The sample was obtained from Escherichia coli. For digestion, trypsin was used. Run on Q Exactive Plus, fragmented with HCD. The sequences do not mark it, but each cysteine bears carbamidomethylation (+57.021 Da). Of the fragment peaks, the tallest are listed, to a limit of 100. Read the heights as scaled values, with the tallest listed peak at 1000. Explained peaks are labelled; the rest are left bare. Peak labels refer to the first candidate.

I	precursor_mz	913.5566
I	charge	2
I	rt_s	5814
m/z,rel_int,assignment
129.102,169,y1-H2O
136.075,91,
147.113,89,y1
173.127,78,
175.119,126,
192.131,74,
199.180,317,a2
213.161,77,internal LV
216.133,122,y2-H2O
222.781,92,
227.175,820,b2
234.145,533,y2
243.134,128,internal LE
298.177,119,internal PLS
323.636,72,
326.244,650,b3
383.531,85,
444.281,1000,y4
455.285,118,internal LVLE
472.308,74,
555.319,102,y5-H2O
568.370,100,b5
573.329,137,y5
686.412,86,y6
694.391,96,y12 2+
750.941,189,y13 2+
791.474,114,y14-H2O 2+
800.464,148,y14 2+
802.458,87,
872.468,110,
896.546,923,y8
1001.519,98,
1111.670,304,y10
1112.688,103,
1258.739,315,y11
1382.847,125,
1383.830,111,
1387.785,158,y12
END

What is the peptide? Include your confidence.
* LLVLEFSKPIIEPLSK	very strong, 99%

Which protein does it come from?
Ubiquinone/menaquinone biosynthesis C-methyltransferase UbiE (ubiE, P0A888), residues 166 to 181.

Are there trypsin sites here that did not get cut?
Zero missed sites.

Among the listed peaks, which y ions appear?
y1, y2, y4, y5, y6, y8, y10, y11, y12, y13 and y14.